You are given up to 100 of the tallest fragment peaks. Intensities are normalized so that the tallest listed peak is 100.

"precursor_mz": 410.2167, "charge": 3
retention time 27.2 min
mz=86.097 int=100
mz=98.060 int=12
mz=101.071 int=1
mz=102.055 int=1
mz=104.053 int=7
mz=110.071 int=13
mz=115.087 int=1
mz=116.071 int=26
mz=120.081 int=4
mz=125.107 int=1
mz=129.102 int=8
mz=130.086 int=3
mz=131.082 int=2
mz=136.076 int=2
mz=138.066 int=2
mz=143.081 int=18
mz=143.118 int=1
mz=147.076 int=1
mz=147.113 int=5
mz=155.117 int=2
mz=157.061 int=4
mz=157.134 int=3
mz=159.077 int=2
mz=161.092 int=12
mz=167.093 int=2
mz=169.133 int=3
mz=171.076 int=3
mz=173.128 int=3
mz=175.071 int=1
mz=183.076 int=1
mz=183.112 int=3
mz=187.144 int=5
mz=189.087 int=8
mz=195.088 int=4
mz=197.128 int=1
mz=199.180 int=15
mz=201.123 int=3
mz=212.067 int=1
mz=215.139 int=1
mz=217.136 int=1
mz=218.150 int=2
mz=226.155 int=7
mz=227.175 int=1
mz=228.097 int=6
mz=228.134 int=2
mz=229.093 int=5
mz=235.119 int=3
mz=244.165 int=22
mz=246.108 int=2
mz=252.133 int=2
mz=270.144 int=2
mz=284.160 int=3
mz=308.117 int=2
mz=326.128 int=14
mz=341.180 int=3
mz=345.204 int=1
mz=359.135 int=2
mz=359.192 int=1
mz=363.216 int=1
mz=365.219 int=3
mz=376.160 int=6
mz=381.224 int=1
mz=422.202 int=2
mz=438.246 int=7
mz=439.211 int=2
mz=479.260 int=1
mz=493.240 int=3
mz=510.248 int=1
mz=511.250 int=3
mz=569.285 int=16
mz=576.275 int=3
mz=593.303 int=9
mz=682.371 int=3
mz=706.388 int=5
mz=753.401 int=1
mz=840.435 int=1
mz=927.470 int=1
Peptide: STLSSAIMGHPK, firm
Mods: none
Monoisotopic mass: 1227.6282 Da
Mass error: +0.1 ppm
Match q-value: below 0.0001
Protein match: FeS assembly ATPase SufC (sufC, A0A0B6A9V2)
Protein's organism: Priestia megaterium
Observed mass: 1227.628 Da
Residues whose order the peaks leave open: S1-T2
Peak annotations:
86.097,Imm-L/I
104.053,Imm-M
110.071,Imm-H
129.102,y1-18
130.086,y1-17
131.082,internal SA-28
147.076,internal SS-28
147.113,y1
157.061,internal SS-18
159.077,internal SA
161.092,a2
167.093,internal GH-28
171.076,b2-18
173.128,internal LS-28
175.071,internal SS
183.112,internal LS-18
187.144,internal TL-28
189.087,b2
195.088,internal GH
197.128,internal TL-18
201.123,internal LS
215.139,internal TL
226.155,y2-18
228.097,internal SSA-18
235.119,internal HP
244.165,y2
246.108,internal SSA
284.160,b3-18
326.128,internal MGH
359.192,internal LSSA
363.216,y3-18
381.224,y3
438.246,y4
439.211,internal IMGH
493.240,b10(2+)
569.285,y5
682.371,y6
753.401,y7
840.435,y8
927.470,y9

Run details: Species: Priestia megaterium NBRC 15308 = ATCC 14581. The study examines the expression of two isoleucyl-tRNA synthetase genes (ileS1, constitutive; ileS2, stress-induced and conferring mupirocin resistance) in Priestia megaterium. Cells were grown under control conditions and with mupirocin, and their proteomes were analysed. Sample details: strain: NBRC 15308 (ATCC 14581). Protease: trypsin. What were the spectra measured on? Q Exactive.